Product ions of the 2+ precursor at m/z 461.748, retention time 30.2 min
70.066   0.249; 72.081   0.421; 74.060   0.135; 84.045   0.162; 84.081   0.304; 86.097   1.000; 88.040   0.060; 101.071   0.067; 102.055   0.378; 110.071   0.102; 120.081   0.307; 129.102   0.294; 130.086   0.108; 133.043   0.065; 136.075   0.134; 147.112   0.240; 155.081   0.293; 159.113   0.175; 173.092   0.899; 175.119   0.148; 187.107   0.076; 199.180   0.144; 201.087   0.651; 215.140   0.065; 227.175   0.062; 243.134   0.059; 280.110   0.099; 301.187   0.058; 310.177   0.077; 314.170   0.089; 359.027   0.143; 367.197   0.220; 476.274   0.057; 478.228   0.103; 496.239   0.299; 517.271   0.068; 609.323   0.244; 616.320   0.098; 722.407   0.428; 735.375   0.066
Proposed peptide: AELIEGYK
Certainty: 99%
Elemental formula: C42H67N9O14; Calculated mass: 921.4807 Da; Share of listed intensity explained: 69%; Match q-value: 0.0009; Taxon: Toxoplasma gondii
Peak identities: 86.097 Imm-L/I, 173.092 a(2), 201.087 b(2), 722.407 y(6), 102.055 Imm-E, 84.081 Imm-K-NH3, 496.239 y(4), 129.102 y(1)-H2O, 609.323 y(5), 147.112 y(1), 367.197 y(3), 84.045 Imm-E-H2O, 199.180 LI-CO internal, 136.075 Imm-Y, 130.086 y(1)-NH3, 478.228 y(4)-H2O, 314.170 b(3), 310.177 y(2), 215.140 EL-CO internal, 227.175 LI internal, 243.134 EL internal

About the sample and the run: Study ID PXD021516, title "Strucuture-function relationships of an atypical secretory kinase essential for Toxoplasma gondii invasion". The sample originates from Toxoplasma gondii GT1. Protease for the digest: trypsin. Spectra from Q Exactive Plus.